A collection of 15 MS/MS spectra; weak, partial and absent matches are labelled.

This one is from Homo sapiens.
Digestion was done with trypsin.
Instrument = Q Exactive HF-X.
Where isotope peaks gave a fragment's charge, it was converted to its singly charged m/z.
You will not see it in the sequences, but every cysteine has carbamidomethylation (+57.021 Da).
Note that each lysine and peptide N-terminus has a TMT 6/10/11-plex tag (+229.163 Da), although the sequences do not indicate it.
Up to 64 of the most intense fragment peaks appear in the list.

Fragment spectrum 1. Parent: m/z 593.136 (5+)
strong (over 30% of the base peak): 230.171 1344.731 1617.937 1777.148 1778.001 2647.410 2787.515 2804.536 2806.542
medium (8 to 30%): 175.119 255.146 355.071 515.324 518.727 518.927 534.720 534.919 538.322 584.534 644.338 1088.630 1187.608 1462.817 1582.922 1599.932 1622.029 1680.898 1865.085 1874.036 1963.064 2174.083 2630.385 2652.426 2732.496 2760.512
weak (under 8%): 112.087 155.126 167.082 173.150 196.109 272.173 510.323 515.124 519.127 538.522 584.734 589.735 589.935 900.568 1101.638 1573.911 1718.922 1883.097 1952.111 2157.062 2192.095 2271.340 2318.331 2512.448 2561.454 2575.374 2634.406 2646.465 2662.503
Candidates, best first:
1) NAQKSNQN(deam)GKDSKPSSTPR, probability 85%
Modifications: deamidation on N8 | Elemental formula: C113[13C]16H217N33[15N]4O41 | Organism: Homo sapiens | Residues the ladder does not order: N1-K4, S5-N6, Q7-N8, G9-D11, S12-K13, P14-T17
Peak identities: 112.087 -> immonium R-NH3; 175.119 -> y1; 230.171 -> cleaved tag; 255.146 -> y2-NH3; 272.173 -> y2; 589.735 -> parent-NH3^5+; 589.935 -> parent-NH3^5+ 13C; 644.338 -> y6; 900.568 -> b4; 1088.630 -> y8; 1101.638 -> b6; 1344.731 -> b8; 1599.932 -> y11-H2O; 1617.937 -> y11; 1874.036 -> b11; 2318.331 -> b13

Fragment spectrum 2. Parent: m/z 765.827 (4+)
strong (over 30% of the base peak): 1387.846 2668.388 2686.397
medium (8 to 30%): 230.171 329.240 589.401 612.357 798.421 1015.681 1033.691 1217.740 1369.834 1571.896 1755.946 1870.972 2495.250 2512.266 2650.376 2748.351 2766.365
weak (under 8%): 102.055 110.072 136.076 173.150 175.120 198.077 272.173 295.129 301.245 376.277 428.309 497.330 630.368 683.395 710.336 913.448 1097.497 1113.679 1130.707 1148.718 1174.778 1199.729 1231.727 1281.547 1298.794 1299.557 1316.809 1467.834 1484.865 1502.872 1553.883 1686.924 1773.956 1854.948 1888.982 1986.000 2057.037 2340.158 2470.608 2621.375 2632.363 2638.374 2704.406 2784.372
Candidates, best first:
1) VVS(ph)DADDS(ph)DS(ph)DAVS(ph)DKSGKR, probability 75%
2) VVS(ph)DADDS(ph)DS(ph)DAVSDKS(ph)GKR, probability 25%
The doubt is over which residue is modified.
Organism: Homo sapiens
Peak identities, taking the likeliest candidate: 175.120 -> y1; 230.171 -> cleaved tag; 301.245 -> a1; 329.240 -> b1; 428.309 -> b2; 497.330 -> b3-H3PO4; 589.401 -> y3; 612.357 -> b4-H3PO4; 683.395 -> b5-H3PO4; 710.336 -> b4; 798.421 -> b6-H3PO4; 913.448 -> b7-H3PO4; 1015.681 -> y5-H2O; 1033.691 -> y5; 1130.707 -> y6-H2O; 1148.718 -> y6; 1217.740 -> y7-H3PO4; 1316.809 -> y8-H3PO4; 1387.846 -> y9-H3PO4; 1502.872 -> y10-H3PO4

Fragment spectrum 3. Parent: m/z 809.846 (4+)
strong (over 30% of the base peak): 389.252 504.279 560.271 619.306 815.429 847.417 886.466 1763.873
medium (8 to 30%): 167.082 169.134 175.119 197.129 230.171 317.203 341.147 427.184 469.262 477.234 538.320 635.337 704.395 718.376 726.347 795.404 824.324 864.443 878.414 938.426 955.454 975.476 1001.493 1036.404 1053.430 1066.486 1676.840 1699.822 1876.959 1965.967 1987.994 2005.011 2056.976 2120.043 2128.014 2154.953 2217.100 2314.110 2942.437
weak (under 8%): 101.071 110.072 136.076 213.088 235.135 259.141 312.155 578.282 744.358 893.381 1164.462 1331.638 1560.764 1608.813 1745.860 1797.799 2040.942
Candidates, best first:
1) SCT(ph)PS(ph)PDQISHRAS(ph)LEDAPVDDLTR, probability 70%
2) SCT(ph)PS(ph)PDQIS(ph)HRASLEDAPVDDLTR, probability 20%
The doubt is over which residue is modified.
Organism: Homo sapiens
Peak identities, taking the likeliest candidate: 101.071 -> immonium Q; 110.072 -> immonium H; 169.134 -> int(PV-CO); 175.119 -> y1; 197.129 -> int(PV); 213.088 -> int(PD); 230.171 -> cleaved tag; 259.141 -> y2-NH3; 312.155 -> int(PVD); 317.203 -> b1; 341.147 -> int(PDQ); 389.252 -> y3; 427.184 -> int(PVDD); 477.234 -> b2; 504.279 -> y4; 560.271 -> b3-H3PO4; 619.306 -> y5; 718.376 -> y6; 815.429 -> y7; 824.324 -> b5-H3PO4; 886.466 -> y8; 1001.493 -> y9; 1036.404 -> b7-H3PO4; 1164.462 -> b8-H3PO4; 1676.840 -> y15-H3PO4; 1763.873 -> y16-H3PO4; 1876.959 -> y17-H3PO4; 2005.011 -> y18-H3PO4; 2120.043 -> y19-H3PO4; 2217.100 -> y20-H3PO4

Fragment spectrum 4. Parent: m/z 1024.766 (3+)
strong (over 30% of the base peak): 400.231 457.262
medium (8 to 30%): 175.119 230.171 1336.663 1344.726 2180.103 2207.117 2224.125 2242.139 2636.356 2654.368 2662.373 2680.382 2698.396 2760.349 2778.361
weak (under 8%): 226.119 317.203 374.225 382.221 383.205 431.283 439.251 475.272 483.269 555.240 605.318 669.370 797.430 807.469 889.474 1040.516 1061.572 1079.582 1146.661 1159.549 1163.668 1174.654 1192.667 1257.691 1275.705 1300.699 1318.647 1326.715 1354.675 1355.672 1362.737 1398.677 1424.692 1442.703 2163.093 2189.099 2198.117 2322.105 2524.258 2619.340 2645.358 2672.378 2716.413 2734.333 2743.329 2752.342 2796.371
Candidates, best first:
1) SGT(ph)PPRQGSIT(ph)S(ph)PQANEQSVT(ph)PQR, probability 95%
Modifications: phosphorylation on T3, phosphorylation on T11, phosphorylation on S12 and phosphorylation on T21 | Elemental formula: C111[13C]4H195N36[15N]O53P4 | Organism: Homo sapiens | Residues the ladder does not order: P4-T21, P22-Q23
Peak identities: 175.119 -> y1; 226.119 -> int(PQ); 230.171 -> cleaved tag; 317.203 -> b1; 374.225 -> b2; 382.221 -> y3-H2O; 383.205 -> y3-NH3; 400.231 -> y3; 457.262 -> b3-H3PO4; 483.269 -> y4-H3PO4; 555.240 -> b3; 669.370 -> y6-H3PO4; 797.430 -> y7-H3PO4; 807.469 -> b6-H3PO4; 1040.516 -> y9-H3PO4; 1079.582 -> b9-H3PO4; 1159.549 -> b9-H2O; 1192.667 -> b10-H3PO4; 1336.663 -> y12-H3PO4

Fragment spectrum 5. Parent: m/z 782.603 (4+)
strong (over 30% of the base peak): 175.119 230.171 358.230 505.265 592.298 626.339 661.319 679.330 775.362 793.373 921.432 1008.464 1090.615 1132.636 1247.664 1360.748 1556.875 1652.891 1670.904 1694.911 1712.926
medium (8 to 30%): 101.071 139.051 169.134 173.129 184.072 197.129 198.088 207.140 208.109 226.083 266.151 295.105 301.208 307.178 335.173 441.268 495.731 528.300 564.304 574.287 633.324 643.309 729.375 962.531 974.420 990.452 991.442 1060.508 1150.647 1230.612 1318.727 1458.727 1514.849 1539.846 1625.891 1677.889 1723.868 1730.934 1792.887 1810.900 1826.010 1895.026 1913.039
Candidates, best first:
1) AGM(ox)SSNQSISS(ph)PVLDAVPRT(ph)PS(ph)RER, probability 60%
2) AGM(ox)SSNQSIS(ph)SPVLDAVPRT(ph)PS(ph)RER, probability 30%
The doubt is over which residue is modified.
Organism: Homo sapiens
Peak identities, taking the likeliest candidate: 101.071 -> immonium Q; 175.119 -> y1; 230.171 -> cleaved tag; 301.208 -> b1; 358.230 -> b2; 441.268 -> b3-CH4SO; 505.265 -> b3; 528.300 -> b4-CH4SO; 564.304 -> a4; 574.287 -> b4-H2O; 592.298 -> b4; 626.339 -> y5-H3PO4; 661.319 -> b5-H2O; 679.330 -> b5; 729.375 -> b6-CH4SO; 775.362 -> b6-H2O; 793.373 -> b6; 921.432 -> b7; 990.452 -> b8-H2O; 991.442 -> b8-NH3; 1008.464 -> b8; 1060.508 -> y8-H3PO4; 1230.612 -> y10-H3PO4; 1458.727 -> y12-H3PO4

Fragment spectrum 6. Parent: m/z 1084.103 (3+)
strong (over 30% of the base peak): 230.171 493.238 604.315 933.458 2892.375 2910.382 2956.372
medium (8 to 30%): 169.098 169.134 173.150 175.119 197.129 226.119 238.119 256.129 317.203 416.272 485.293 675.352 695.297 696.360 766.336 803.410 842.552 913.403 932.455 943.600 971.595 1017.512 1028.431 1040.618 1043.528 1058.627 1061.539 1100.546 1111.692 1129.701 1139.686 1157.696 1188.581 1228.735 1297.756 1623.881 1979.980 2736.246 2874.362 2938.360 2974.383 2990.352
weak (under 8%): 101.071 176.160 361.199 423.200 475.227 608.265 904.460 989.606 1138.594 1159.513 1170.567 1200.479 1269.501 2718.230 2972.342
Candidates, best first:
1) SVSKES(ph)VAS(ph)M(ox)GADS(ph)GDDFASDGSSSR, probability 70%
2) SVS(ph)KESVAS(ph)M(ox)GADS(ph)GDDFASDGSSSR, probability 30%
The doubt is over which residue is modified.
Organism: Homo sapiens
Peak identities, taking the likeliest candidate: 175.119 -> y1; 230.171 -> cleaved tag; 238.119 -> y5-H2O^2+; 317.203 -> b1; 416.272 -> b2; 475.227 -> y5-H2O; 485.293 -> b3-H2O; 493.238 -> y5; 608.265 -> y6; 695.297 -> y7; 766.336 -> y8; 842.552 -> b4-H2O; 913.403 -> y9; 971.595 -> b5-H2O; 989.606 -> b5; 1028.431 -> y10; 1058.627 -> b6-H3PO4; 1138.594 -> b6-H2O; 1157.696 -> b7-H3PO4; 1200.479 -> y12; 1228.735 -> b8-H3PO4; 1269.501 -> y13-H3PO4

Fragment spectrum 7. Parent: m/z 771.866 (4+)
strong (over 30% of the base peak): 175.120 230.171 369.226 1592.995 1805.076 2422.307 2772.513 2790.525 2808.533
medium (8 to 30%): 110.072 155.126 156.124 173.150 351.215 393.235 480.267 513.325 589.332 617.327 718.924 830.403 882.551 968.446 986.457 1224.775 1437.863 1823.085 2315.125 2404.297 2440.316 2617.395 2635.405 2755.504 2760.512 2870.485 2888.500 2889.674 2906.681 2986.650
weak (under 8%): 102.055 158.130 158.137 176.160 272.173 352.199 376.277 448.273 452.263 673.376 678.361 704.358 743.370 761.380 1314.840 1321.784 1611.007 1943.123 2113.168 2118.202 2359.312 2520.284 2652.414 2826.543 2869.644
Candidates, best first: unknown

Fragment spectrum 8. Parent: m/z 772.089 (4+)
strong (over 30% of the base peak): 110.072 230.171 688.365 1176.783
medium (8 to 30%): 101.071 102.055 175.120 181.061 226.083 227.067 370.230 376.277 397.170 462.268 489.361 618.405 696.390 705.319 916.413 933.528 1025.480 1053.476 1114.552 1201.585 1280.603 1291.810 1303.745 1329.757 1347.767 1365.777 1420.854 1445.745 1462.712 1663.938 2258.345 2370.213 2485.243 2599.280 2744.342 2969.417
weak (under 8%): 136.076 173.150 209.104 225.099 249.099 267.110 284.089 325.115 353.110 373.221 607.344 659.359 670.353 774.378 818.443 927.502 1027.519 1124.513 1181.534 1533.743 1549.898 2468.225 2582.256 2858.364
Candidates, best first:
1) S(ph)APAS(ph)PNHAGVLSAHSSGAQT(ph)PESLSR, probability 95%
Modifications: phosphorylation on S1, phosphorylation on S5 and phosphorylation on T21 | Elemental formula: C116[13C]4H197N37[15N]O51P3 | Organism: Homo sapiens | Residues the ladder does not order: A2-T21, P22-E23, S24-S26
Peak identities: 101.071 -> immonium Q; 102.055 -> immonium E; 110.072 -> immonium H; 175.120 -> y1; 230.171 -> cleaved tag; 370.230 -> b2-H3PO4; 397.170 -> b1; 462.268 -> y4; 670.353 -> y6-H2O; 688.365 -> y6; 705.319 -> b5-H3PO4; 916.413 -> b7-H3PO4; 1027.519 -> y10-H3PO4; 1053.476 -> b8-H3PO4; 1114.552 -> y11-H3PO4; 1124.513 -> b9-H3PO4; 1181.534 -> b10-H3PO4; 1201.585 -> y12-H3PO4; 1280.603 -> b11-H3PO4

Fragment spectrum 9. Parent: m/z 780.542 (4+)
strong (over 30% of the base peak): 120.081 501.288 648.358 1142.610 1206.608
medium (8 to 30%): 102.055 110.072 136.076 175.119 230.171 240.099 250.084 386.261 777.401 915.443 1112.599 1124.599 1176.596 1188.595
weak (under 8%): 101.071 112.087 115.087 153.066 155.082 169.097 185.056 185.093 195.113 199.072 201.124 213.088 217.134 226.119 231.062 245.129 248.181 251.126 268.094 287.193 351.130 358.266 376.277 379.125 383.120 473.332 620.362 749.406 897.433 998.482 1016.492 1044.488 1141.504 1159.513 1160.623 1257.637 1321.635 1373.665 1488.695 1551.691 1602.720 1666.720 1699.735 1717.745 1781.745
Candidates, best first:
1) GVDFES(ph)S(ph)EDDDDDPFM(ox)NTSS(ph)LRR, probability 45%
2) GVDFES(ph)S(ph)EDDDDDPFM(ox)NTS(ph)SLRR, probability 35%
3) GVDFES(ph)S(ph)EDDDDDPFM(ox)NT(ph)SSLRR, probability 20%
The doubt is over which residue is modified.
Organism: Homo sapiens
Peak identities, taking the likeliest candidate: 102.055 -> immonium E; 112.087 -> immonium R-NH3; 120.081 -> immonium F; 175.119 -> y1; 185.093 -> int(DP-CO); 213.088 -> int(DP); 217.134 -> int(PF-CO); 230.171 -> cleaved tag; 231.062 -> int(DD); 245.129 -> int(PF); 287.193 -> b1; 358.266 -> a2; 386.261 -> b2; 501.288 -> b3; 620.362 -> a4; 648.358 -> b4; 749.406 -> a5; 777.401 -> b5; 1206.608 -> y10-H3PO4; 1321.635 -> y11-H3PO4; 1551.691 -> y13-H3PO4; 1666.720 -> y14-H3PO4; 1781.745 -> y15-H3PO4

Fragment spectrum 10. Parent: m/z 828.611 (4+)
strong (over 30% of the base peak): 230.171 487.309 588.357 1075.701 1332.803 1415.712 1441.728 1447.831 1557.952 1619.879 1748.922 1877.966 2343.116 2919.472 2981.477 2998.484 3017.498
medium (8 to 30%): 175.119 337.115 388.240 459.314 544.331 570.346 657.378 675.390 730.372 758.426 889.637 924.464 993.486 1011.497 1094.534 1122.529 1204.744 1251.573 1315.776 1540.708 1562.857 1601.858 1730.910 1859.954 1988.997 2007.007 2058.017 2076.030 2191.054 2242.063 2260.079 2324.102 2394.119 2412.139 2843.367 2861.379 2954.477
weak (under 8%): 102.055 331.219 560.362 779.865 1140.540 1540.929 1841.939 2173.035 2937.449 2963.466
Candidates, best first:
1) TGVTST(ph)S(ph)DS(ph)EEEGDDQEGEKKR, probability 95%
Modifications: phosphorylation on T6, phosphorylation on S7 and phosphorylation on S9 | Elemental formula: C116[13C]12H213N31[15N]3O61P3 | Organism: Homo sapiens | Residues the ladder does not order: T6-S9, G18-E19
Peak identities: 102.055 -> immonium E; 175.119 -> y1; 230.171 -> cleaved tag; 331.219 -> b1; 388.240 -> b2; 459.314 -> a3; 487.309 -> b3; 544.331 -> int(GEK); 560.362 -> a4; 570.346 -> b4-H2O; 588.357 -> b4; 657.378 -> b5-H2O; 675.390 -> b5; 758.426 -> b6-H3PO4; 889.637 -> y3; 1075.701 -> y5; 1204.744 -> y6; 1315.776 -> y7-NH3; 1332.803 -> y7; 1447.831 -> y8; 1562.857 -> y9; 1601.858 -> y10-H2O; 1619.879 -> y10; 1730.910 -> y11-H2O; 1748.922 -> y11; 1859.954 -> y12-H2O; 1877.966 -> y12; 1988.997 -> y13-H2O; 2007.007 -> y13; 2076.030 -> y14-H3PO4; 2191.054 -> y15-H3PO4

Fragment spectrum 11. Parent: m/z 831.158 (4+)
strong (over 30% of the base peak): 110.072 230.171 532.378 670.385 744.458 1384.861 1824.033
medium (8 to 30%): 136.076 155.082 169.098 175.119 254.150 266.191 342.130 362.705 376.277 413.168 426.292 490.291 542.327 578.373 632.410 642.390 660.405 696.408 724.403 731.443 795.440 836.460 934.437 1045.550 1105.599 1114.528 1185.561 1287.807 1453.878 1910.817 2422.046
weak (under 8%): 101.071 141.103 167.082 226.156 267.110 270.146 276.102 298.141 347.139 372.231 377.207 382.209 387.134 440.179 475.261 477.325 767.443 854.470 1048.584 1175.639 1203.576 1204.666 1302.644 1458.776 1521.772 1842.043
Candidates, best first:
1) RSS(ph)QPS(ph)PTAVPASDS(ph)PPTKQEVK, probability 25%
2) RSS(ph)QPSPT(ph)AVPASDS(ph)PPTKQEVK, probability 25%
3) RS(ph)SQPS(ph)PTAVPASDS(ph)PPTKQEVK, probability 15%
4) RS(ph)SQPSPT(ph)AVPASDS(ph)PPTKQEVK, probability 10%
The doubt is over which residue is modified.
Peak identities, taking the likeliest candidate: 101.071 -> immonium Q; 230.171 -> cleaved tag; 270.146 -> int(PTA); 376.277 -> y1; 542.327 -> b3-H3PO4; 670.385 -> b4-H3PO4; 767.443 -> b5-H3PO4; 934.437 -> b6-H3PO4; 1203.576 -> b9-H3PO4; 1287.807 -> y7; 1302.644 -> b10-H3PO4; 1384.861 -> y8; 1453.878 -> y9-H3PO4; 1824.033 -> y13-H3PO4

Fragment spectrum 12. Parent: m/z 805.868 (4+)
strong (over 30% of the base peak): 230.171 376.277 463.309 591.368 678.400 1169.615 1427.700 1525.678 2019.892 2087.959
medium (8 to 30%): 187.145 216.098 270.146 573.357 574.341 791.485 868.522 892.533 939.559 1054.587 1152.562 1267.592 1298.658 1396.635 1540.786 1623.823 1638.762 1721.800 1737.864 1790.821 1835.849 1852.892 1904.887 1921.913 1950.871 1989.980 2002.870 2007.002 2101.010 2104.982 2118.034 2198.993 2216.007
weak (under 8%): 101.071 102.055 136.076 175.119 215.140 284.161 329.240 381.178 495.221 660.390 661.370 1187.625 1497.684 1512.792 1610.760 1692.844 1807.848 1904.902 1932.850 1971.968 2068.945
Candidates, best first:
1) VLSRNS(ph)ADDEELT(ph)NDS(ph)LTLSQSK, probability 50%
2) VLS(ph)RNSADDEELT(ph)NDS(ph)LTLSQSK, probability 45%
The doubt is over which residue is modified.
Organism: Homo sapiens
Peak identities, taking the likeliest candidate: 101.071 -> immonium Q; 102.055 -> immonium E; 187.145 -> int(LT-CO); 215.140 -> int(LT); 216.098 -> int(SQ); 230.171 -> cleaved tag; 329.240 -> b1; 376.277 -> y1; 463.309 -> y2; 495.221 -> int(S(ph)LTL); 573.357 -> y3-H2O; 574.341 -> y3-NH3; 591.368 -> y3; 660.390 -> y4-H2O; 661.370 -> y4-NH3; 678.400 -> y4; 791.485 -> y5; 868.522 -> b6-H3PO4; 892.533 -> y6; 939.559 -> b7-H3PO4; 1054.587 -> b8-H3PO4; 1152.562 -> b8; 1169.615 -> b9-H3PO4; 1267.592 -> b9; 1298.658 -> b10-H3PO4; 1396.635 -> b10; 1427.700 -> b11-H3PO4; 1497.684 -> a11; 1525.678 -> b11; 1540.786 -> b12-H3PO4; 1610.760 -> a12; 1638.762 -> b12; 1721.800 -> b13-H3PO4; 1835.849 -> b14-H3PO4; 1950.871 -> b15-H3PO4

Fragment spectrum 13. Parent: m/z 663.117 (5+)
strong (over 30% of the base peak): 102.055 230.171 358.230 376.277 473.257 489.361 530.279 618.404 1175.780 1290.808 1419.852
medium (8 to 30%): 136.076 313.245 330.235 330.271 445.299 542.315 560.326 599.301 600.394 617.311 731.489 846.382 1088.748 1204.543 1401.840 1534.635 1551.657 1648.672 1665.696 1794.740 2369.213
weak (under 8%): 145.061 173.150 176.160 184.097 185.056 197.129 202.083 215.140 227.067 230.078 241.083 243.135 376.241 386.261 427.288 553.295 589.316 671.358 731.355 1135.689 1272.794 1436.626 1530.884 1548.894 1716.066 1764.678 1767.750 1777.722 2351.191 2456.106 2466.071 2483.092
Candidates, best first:
1) QN(deam)GS(ph)NDSDRYSDNEEDSKIELK, probability 90%
Modifications: deamidation on N2 and phosphorylation on S4 | Elemental formula: C125[13C]12H219N33[15N]3O56P | Organism: Homo sapiens | Residues the ladder does not order: S4-N13
Peak identities: 102.055 -> immonium E; 136.076 -> immonium Y; 202.083 -> int(ND-CO); 215.140 -> int(IE-CO); 230.078 -> int(ND); 230.171 -> cleaved tag; 243.135 -> int(IE); 330.235 -> a1; 358.230 -> b1; 376.277 -> y1; 427.288 -> int(SK-H2O); 445.299 -> int(SK); 473.257 -> b2; 489.361 -> y2; 530.279 -> b3; 542.315 -> int(DSK-H2O); 560.326 -> int(DSK); 599.301 -> b4-H3PO4; 600.394 -> y3-H2O; 618.404 -> y3; 731.489 -> y4; 1088.748 -> y5; 1175.780 -> y6; 1272.794 -> y7-H2O; 1290.808 -> y7; 1401.840 -> y8-H2O; 1419.852 -> y8; 1436.626 -> b11-H3PO4; 1530.884 -> y9-H2O; 1548.894 -> y9; 1551.657 -> b12-H3PO4; 1665.696 -> b13-H3PO4; 1794.740 -> b14-H3PO4; 2369.213 -> y16-NH3; 2483.092 -> b18-H3PO4

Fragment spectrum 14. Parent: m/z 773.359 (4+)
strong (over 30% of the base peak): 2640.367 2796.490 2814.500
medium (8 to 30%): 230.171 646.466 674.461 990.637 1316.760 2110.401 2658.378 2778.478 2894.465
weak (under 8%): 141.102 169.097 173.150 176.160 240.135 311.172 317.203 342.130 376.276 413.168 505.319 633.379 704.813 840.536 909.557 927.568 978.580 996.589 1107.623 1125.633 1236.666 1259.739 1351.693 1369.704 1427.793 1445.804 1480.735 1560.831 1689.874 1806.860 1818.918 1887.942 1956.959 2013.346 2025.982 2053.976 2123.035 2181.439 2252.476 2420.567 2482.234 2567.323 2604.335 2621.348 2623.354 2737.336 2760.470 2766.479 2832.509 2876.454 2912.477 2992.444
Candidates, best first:
1) SKPS(ph)S(ph)S(ph)EEDEGPGDKQEK, probability 95%
Modifications: phosphorylation on S4, phosphorylation on S5 and phosphorylation on S6 | Elemental formula: C109[13C]16H207N26[15N]4O53P3 | Organism: Homo sapiens | Residues the ladder does not order: P3-S6, P12-D14
Peak identities: 230.171 -> cleaved tag; 317.203 -> b1; 376.276 -> y1; 505.319 -> y2; 633.379 -> y3; 646.466 -> a2; 674.461 -> b2; 840.536 -> b4-H3PO4; 990.637 -> y4; 1259.739 -> y7; 1316.760 -> y8; 1427.793 -> y9-H2O; 1445.804 -> y9; 1560.831 -> y10; 1689.874 -> y11; 1818.918 -> y12; 1887.942 -> y13-H3PO4

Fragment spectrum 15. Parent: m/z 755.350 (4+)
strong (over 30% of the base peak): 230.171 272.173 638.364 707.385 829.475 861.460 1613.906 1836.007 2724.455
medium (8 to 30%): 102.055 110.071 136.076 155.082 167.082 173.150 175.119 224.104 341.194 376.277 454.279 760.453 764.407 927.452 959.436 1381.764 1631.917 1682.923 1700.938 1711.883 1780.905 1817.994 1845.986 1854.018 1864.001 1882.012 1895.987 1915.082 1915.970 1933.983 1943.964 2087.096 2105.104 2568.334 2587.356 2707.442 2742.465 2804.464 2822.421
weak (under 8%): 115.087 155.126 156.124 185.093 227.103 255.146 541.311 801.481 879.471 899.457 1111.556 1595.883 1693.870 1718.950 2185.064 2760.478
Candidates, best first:
1) SLSSRS(ph)PKSQDSYPGS(ph)PSLS(ph)PR, probability 45%
2) SLSSRS(ph)PKSQDS(ph)YPGSPSLS(ph)PR, probability 25%
3) SLSSRS(ph)PKSQDSY(ph)PGSPSLS(ph)PR, probability 15%
4) SLSSRS(ph)PKS(ph)QDSYPGSPSLS(ph)PR, probability 5%
The doubt is over which residue is modified.
Organism: Homo sapiens
Peak identities, taking the likeliest candidate: 136.076 -> immonium Y; 155.082 -> int(PG); 167.082 -> int(PS-H2O); 175.119 -> y1; 185.093 -> int(PS); 230.171 -> cleaved tag; 255.146 -> y2-NH3; 272.173 -> y2; 341.194 -> y3-H3PO4; 454.279 -> y4-H3PO4; 541.311 -> y5-H3PO4; 638.364 -> y6-H3PO4; 760.453 -> b5; 829.475 -> b6-H3PO4; 899.457 -> a6; 927.452 -> b6; 959.436 -> y9-H3PO4; 1381.764 -> b8; 1613.906 -> b11-H3PO4; 1693.870 -> b11-H2O; 1700.938 -> b12-H3PO4; 1711.883 -> b11; 1780.905 -> b12-H2O; 1864.001 -> b13-H3PO4; 1943.964 -> b13-H2O; 2185.064 -> b16-H3PO4